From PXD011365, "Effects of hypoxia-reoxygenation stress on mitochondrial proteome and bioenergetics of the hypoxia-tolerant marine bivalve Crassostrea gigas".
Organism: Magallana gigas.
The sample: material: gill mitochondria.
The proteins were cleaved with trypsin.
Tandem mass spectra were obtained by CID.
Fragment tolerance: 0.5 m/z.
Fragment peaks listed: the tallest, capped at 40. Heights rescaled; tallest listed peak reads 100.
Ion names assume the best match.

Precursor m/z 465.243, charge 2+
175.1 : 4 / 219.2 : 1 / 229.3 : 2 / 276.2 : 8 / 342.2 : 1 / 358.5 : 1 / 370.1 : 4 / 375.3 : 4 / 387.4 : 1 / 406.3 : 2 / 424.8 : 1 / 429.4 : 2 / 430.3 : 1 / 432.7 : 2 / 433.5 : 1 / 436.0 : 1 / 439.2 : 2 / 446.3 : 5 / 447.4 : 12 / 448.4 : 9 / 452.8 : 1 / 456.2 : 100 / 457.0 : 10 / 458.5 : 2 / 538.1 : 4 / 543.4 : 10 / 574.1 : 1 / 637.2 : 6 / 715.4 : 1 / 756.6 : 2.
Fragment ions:
175.1: y1 +R
276.2: y2 +T
375.3: y3 +V
446.3: y4 +A
543.4: y5 +P
370.1: b4-NH3
456.2: p-H2O^2+
Peptide matches:
1. QGSNPAVTR, probability 98%
Modified residues: none
Intensity explained: 67%
Backbone bonds with an ion: 5 of 8
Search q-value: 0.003